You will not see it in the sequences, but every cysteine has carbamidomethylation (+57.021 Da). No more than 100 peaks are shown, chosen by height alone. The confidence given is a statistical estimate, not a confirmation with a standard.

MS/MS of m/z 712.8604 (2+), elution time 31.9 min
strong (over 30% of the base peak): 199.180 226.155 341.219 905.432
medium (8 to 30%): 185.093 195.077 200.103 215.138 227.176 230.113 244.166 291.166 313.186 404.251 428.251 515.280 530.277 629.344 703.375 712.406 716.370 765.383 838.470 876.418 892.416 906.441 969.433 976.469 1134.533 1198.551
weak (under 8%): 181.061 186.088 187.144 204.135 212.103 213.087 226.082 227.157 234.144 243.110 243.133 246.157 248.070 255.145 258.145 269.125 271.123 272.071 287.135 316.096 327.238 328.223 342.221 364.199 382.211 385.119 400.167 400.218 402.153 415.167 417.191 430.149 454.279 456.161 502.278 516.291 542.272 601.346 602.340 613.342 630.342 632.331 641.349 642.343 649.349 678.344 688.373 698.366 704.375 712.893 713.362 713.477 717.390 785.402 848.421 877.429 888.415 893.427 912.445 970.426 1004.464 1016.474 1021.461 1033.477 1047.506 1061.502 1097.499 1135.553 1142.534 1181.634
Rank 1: LLTQGM[Oxidation]SYSSPKP
Confidence: 0.99
Molecular formula: C62H101N15O21S; Error: +3.2 ppm; Matched intensity: 47%; Bond coverage: 9 of 12; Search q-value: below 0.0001; Source protein: Dynein regulatory complex protein 1 C-terminal domain-containing protein (LMXM_36_6590, E9AU95); Protein's organism: Leishmania mexicana; Neutral mass: 1423.706 Da; Order not shown by the fragments: G5-M6, K12-P13
Fragment annotation: a2 at 199.180, y2-H2O at 226.155, y2-H2O 13C at 227.157, b2 at 227.176, y2 at 244.166, int. TQG-H2O at 269.125, int. TQG at 287.135, int. SPK at 313.186, b3 at 328.223, y3 at 341.219, y3 13C at 342.221, int. LTQG at 400.218, y4 at 428.251, y5 at 515.280, y6 at 678.344, y7 at 765.383, y8-CH4SO at 848.421, b8-H2O at 892.416, b8-H2O 13C at 893.427, y9-CH4SO at 905.432, y9-CH4SO 13C at 906.441, y9 at 969.433, y10 at 1097.499, y11 at 1198.551

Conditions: organism=Leishmania mexicana MHOM/GT/2001/U1103. Experimental condition: strain: MHOM/GT/2001/U1103 Cas9 T7; material: flagellar skeletons (axonemes) of promastigotes; genotype: parental (Cas9 T7); extract: detergent- and salt-insoluble flagellar skeleton fraction. Protein digestion was performed with trypsin. Which instrument and fragmentation? Q Exactive and HCD.